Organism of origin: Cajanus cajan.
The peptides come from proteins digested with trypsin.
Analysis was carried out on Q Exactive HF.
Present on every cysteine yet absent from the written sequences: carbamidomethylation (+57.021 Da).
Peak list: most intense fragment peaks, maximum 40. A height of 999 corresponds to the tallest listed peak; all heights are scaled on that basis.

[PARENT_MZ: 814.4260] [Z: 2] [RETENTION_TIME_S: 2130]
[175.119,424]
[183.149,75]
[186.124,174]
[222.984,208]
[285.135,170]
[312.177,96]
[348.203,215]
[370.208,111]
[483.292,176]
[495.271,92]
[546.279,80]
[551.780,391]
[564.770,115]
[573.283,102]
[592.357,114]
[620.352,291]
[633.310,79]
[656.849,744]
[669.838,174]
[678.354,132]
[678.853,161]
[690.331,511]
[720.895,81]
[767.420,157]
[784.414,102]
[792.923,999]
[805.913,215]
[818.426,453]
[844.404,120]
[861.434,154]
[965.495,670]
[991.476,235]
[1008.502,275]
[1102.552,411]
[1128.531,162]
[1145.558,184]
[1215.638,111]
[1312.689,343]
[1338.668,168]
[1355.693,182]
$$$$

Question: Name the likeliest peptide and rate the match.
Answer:
1. SGKPLHFK(carb)GSSFHR (90%)

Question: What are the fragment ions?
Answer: 175.119 -> y1; 186.124 -> internal-GK; 285.135 -> internal-HF; 312.177 -> y2; 348.203 -> internal-PLH; 370.208 -> b4; 483.292 -> b5; 495.271 -> internal-PLHF; 546.279 -> y4; 564.770 -> y9-NH3++; 573.283 -> y9++; 592.357 -> a6; 620.352 -> b6; 633.310 -> y5; 669.838 -> y11-NH3++; 678.354 -> y11++; 678.853 -> y11++ isotope; 690.331 -> y6; 767.420 -> b7; 805.913 -> parent-NH3++; 844.404 -> y7-NH3; 861.434 -> y7; 991.476 -> y8-NH3; 1008.502 -> y8; 1128.531 -> y9-NH3; 1145.558 -> y9; 1338.668 -> y11-NH3; 1355.693 -> y11

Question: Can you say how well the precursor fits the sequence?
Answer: Theory gives m/z 814.4262; the error is then -0.3 ppm.